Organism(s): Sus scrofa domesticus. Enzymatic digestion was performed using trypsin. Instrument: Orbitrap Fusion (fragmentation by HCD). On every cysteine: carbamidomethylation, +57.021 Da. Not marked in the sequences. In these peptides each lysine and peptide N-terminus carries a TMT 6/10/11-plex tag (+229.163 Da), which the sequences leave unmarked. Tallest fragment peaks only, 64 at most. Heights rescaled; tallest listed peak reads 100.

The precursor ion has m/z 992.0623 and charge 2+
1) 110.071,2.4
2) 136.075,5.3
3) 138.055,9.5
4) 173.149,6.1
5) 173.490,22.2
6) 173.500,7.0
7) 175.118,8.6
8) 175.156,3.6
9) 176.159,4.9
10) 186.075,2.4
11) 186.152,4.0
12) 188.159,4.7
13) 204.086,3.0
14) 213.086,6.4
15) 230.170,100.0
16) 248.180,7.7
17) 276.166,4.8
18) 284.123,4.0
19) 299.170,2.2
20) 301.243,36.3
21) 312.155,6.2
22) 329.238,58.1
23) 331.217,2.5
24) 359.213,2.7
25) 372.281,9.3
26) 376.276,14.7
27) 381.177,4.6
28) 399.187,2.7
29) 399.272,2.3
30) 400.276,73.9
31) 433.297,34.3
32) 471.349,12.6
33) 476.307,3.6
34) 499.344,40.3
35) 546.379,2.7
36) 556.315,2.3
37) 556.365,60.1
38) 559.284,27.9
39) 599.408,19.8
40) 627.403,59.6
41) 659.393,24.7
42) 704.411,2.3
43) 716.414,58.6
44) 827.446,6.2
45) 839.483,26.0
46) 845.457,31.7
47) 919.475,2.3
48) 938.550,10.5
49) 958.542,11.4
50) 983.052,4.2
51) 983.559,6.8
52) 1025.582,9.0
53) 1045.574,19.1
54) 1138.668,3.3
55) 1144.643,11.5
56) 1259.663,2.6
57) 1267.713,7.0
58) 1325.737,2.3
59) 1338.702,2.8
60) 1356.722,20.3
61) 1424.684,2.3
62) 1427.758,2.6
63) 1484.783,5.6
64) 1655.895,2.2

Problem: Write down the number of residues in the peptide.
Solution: It has 16 residues.

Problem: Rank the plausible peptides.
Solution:
1. VAVGAPDVSIEGPEGK, 0.99

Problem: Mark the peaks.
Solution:
y1: 376.276
y2: 433.297
y4: 659.393
y5: 716.414
y6: 845.457
y7: 958.542
y8: 1045.574
y9: 1144.643
y10: 1259.663
y11: 1356.722
y12: 1427.758
y13: 1484.783
b1: 329.238
b2: 400.276
b3: 499.344
b4: 556.365
b5: 627.403
b7: 839.483
b8: 938.550
b9: 1025.582
b10: 1138.668
b11: 1267.713
y6-H2O: 827.446
y11-H2O: 1338.702
a1: 301.243
a2: 372.281
a3: 471.349
a5: 599.408
precursor-H2O(2+): 983.052
PD internal: 213.086
APD internal: 284.123
AVGA internal: 299.170
PDV internal: 312.155
PDVS internal: 399.187
cleaved tag: 230.170
precursor-H2O(2+)+i: 983.559

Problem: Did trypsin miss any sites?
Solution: Zero.

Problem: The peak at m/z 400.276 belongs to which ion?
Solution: Identity of m/z 400.276: b2 - the first 2 residues (VA), charge 1+.

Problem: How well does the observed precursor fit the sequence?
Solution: Expected m/z 992.0618; deviation +0.5 ppm.